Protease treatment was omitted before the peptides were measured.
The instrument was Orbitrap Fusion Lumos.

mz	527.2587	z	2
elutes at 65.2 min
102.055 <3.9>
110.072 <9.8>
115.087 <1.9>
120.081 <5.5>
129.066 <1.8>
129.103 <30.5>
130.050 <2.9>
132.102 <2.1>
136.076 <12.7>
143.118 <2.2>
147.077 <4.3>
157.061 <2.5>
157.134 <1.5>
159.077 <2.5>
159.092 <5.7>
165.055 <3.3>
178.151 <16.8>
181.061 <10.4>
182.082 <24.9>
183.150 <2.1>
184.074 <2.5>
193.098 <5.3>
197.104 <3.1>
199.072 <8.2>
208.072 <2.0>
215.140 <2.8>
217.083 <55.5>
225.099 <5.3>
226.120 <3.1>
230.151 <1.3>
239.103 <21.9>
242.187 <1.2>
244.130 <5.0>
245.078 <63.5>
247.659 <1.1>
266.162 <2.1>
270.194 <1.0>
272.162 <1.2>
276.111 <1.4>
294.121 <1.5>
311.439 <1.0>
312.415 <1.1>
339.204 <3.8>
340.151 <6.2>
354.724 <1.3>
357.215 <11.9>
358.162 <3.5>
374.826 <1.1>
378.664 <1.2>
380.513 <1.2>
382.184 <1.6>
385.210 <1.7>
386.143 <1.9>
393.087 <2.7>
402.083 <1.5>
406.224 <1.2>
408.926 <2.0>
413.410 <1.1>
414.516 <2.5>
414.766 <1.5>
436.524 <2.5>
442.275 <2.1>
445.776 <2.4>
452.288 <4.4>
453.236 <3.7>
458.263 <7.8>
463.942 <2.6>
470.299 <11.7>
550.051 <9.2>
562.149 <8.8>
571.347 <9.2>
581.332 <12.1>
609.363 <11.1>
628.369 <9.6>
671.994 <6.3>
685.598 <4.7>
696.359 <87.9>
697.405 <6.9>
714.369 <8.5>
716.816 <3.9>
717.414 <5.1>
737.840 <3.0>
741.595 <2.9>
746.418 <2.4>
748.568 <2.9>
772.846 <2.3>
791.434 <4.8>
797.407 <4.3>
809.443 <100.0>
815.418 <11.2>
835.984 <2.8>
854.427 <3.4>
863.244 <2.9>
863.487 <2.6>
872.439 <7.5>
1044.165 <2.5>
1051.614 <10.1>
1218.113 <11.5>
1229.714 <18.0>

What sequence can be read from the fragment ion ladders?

For the precursor at m/z 527.2587 in charge state 2+, the neutral mass is 1052.503 Da.

y ladder (C-terminus first), start = water + proton (19.018):
y1 182.082: +163.064 = Y
y2 239.103: +57.021 = G
y3 340.151: +101.048 = T
y4 453.236: +113.085 = L/I
y5 581.332: +128.096 = K
y6 696.359: +115.027 = D
y7 809.443: +113.084 = L/I
Beyond the last y ion, up to the whole peptide (MH+): 244.07 = a gap that fits D + E (order open)

From the N-terminus, the b series, with one proton (1.007) as its origin:
b2 245.078: +244.071 = a gap that fits D + E, or M(+15.99) + P (order open)
b3 358.162: +113.084 = L/I
b 714.369: +356.207 = an unread stretch
b 815.418: +101.049 = T
b 872.439: +57.021 = G
From the last b ion to the whole peptide (MH+ - H2O): 163.06 = Y

Sequence with mass gaps: [244.071]LDKLTGY. I and L are not distinguished.

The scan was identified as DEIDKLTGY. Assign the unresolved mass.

The gap of 244.071 is DE, calculated 244.070.
Whole peptide: calculated 1052.503 Da, measured 1052.503.

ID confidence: very strong, 99%
Peaks accounted for:
ion	m/z
E immonium	102.055
Y immonium	136.076
internal-TG	159.077
y1	182.082
internal-LT	215.140
a2	217.083
y2	239.103
internal-KL	242.187
internal-DK	244.130
b2	245.078
internal-LTG	272.162
y3	340.151
internal-IDK	357.215
b3	358.162
y4	453.236
internal-DKLT	458.263
internal-IDKL	470.299
y5	581.332
y6	696.359
b6	714.369
y7-H2O	791.434
b7-H2O	797.407
y7	809.443
b7	815.418
b8-H2O	854.427
b8	872.439